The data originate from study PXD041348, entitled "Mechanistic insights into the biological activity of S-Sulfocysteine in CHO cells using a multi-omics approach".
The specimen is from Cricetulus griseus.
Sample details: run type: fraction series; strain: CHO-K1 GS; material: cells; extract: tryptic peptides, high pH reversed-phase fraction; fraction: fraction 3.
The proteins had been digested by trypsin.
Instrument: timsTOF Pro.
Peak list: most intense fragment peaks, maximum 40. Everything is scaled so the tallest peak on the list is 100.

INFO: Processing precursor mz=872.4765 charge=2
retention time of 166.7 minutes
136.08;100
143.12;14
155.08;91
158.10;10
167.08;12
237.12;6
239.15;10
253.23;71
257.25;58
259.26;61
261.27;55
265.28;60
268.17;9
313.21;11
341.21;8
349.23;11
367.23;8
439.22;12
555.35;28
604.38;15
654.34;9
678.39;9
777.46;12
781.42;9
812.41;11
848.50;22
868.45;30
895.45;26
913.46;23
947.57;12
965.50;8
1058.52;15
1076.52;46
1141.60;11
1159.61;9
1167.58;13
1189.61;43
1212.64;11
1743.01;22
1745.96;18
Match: (tmtpro)-AYDGTTYLPGIVGL
Probability correct: 0.85
PTMs: a TMTpro tag on the N-terminus
Chemical formula: C75[13C]7H127N15[15N]2O24
Calculated mass: 1742.9415 Da
Explained intensity: 32%
Bond coverage: 5 of 13
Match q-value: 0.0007
Source protein: Ubiquitin carboxyl-terminal hydrolase 39 (Usp39, G3HPY5)
Neutral mass: 1742.938 Da
Specificity: one end was not made by the enzyme
Residues whose order the peaks leave open: A1-D3, G4-T5, P9-L14
Identified fragments: 136.08 -> imm(Y), 1076.52 -> b7, 1189.61 -> b8, 555.35 -> y6, 895.45 -> b6-H2O, 913.46 -> b6, 1058.52 -> b7-H2O, 812.41 -> b5, 654.34 -> b3, 268.17 -> int(LPG), 367.23 -> int(PGIV)